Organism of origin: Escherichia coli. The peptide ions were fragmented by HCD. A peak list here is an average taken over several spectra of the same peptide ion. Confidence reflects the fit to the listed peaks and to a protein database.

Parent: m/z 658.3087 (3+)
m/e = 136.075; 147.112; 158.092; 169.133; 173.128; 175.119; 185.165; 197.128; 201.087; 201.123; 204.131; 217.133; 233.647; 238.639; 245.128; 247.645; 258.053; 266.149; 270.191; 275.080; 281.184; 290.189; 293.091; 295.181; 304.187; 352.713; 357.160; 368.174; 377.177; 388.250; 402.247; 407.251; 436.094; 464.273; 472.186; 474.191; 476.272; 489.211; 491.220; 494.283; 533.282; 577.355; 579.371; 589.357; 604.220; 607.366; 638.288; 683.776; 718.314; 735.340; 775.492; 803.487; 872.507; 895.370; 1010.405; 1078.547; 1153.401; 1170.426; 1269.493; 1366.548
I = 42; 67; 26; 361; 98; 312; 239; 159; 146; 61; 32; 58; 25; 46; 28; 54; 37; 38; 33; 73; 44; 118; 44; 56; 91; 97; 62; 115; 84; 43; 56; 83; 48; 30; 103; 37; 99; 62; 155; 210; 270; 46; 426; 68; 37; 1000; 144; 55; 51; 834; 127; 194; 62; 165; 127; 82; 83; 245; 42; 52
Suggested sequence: RLHSIPVC(cam)N(deam)C(cam)PFNSDR
Estimated probability: 0.99
Modifications: carbamidomethylation on C8, deamidation on N9 and carbamidomethylation on C10; Theoretical neutral mass: 1971.9044 Da; Bond coverage: 13 of 15; Order not shown by the fragments: R1-L2, S14-D15
Fragment annotation:
* 158.092 = y1-NH3
* 169.133 = internal-PV-CO
* 173.128 = internal-SI-CO
* 175.119 = y1
* 197.128 = internal-PV
* 201.123 = internal-SI
* 204.131 = b3 2+
* 217.133 = internal-PF-CO
* 238.639 = b4-H2O 2+
* 245.128 = internal-PF
* 247.645 = b4 2+
* 270.191 = b2
* 295.181 = b5-H2O 2+
* 304.187 = b5 2+
* 352.713 = b6 2+
* 357.160 = internal-PVC(cam)
* 368.174 = y6 2+
* 377.177 = y3
* 402.247 = b7 2+
* 407.251 = b3
* 436.094 = internal-C(cam)N(deam)C(cam)
* 472.186 = internal-PVC(cam)N(deam)
* 474.191 = y4-NH3
* 476.272 = b4-H2O
* 491.220 = y4
* 494.283 = b4
* 579.371 = a5
* 589.357 = b5-H2O
* 607.366 = b5
* 638.288 = y5
* 683.776 = y11 2+
* 718.314 = y6-NH3
* 735.340 = y6
* 775.492 = a7
* 803.487 = b7
* 895.370 = y7
* 1010.405 = y8
* 1078.547 = b9
* 1153.401 = y9-NH3
* 1170.426 = y9
* 1269.493 = y10
* 1366.548 = y11